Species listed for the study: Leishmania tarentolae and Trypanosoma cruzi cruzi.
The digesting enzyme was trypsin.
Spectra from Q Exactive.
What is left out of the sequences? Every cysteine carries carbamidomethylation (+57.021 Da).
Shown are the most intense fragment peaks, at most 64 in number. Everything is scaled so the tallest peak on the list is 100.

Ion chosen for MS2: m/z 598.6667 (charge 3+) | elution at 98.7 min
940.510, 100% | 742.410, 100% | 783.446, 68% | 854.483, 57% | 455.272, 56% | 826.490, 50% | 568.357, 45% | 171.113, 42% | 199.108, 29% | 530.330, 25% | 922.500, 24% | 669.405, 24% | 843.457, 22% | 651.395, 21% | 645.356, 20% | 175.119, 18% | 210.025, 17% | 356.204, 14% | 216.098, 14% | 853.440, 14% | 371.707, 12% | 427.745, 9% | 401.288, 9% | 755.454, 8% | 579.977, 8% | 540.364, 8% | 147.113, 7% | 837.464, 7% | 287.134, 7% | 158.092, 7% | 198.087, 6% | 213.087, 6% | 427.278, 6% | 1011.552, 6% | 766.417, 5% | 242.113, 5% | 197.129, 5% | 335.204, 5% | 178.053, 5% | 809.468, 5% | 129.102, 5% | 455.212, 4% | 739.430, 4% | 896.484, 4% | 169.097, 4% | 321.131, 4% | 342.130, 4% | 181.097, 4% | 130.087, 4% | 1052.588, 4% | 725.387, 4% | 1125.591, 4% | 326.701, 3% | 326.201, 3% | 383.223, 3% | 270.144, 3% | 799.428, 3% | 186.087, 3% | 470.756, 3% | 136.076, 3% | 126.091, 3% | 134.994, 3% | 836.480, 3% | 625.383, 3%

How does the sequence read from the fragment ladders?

Neutral mass 1792.978 Da (precursor m/z 598.6667, 3+).

y series, C-terminal end first, starting from the mass of water plus a proton (19.018):
y1 175.119: +156.101 = R
y3 401.288: +226.169 = maybe L/I + L/I
y4 530.330: +129.042 = E
y5 645.356: +115.026 = D
y6 742.410: +97.054 = P
y7 843.457: +101.047 = T
y8 940.510: +97.053 = P
y9 1011.552: +71.042 = A
y10 1125.591: +114.039 = N
Delta mass, final y ion to intact peptide (MH+): 668.39 = a stretch that the mass alone does not identify

Take a proton (1.007) as the start and read the b series from the N-terminus:
b? 356.204: +355.197 = a stretch that the mass alone does not identify
b? 455.272: +99.068 = V
b? 568.357: +113.085 = L/I
b? 669.405: +101.048 = T
b? 783.446: +114.041 = N
b? 854.483: +71.037 = A
b? 1052.588: +198.105 = tentatively P + T, order unknown

So far the sequence reads [gap 355.197]VLTNAPTPDE[gap 226.169]R, with masses in place of the unread parts. Each L may be isoleucine.

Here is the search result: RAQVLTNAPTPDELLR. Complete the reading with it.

355.197 = RAQ (calculated 355.197)
226.169 = LL (calculated 226.168)
The peptide's calculated mass is 1792.980 Da.

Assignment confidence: 0.99
Labelled peaks: y(1)-NH3 158.092; int(AP) 169.097; int(PT-CO) 171.113; y(1) 175.119; int(PT-H2O) 181.097; int(NA) 186.087; int(TN-H2O) 198.087; int(PT) 199.108; int(PD) 213.087; int(TN) 216.098; int(APT) 270.144; int(TNA) 287.134; b(6)-H2O^2+ 326.201; b(6)^2+ 335.204; int(PDE) 342.130; b(3) 356.204; y(6)^2+ 371.707; b(7)-H2O^2+ 383.223; y(3) 401.288; a(4) 427.278; b(8)^2+ 427.745; int(PDEL) 455.212; b(4) 455.272; y(8)^2+ 470.756; y(4) 530.330; a(5) 540.364; b(5) 568.357; y(5) 645.356; b(6)-H2O 651.395; b(6) 669.405; y(6)-NH3 725.387; y(6) 742.410; a(7) 755.454; b(7)-NH3 766.417; b(7) 783.446; a(8) 826.490; b(8)-H2O 836.480; b(8)-NH3 837.464; y(7) 843.457; b(8) 854.483; y(8)-H2O 922.500; y(8) 940.510; y(9) 1011.552; b(10) 1052.588; y(10) 1125.591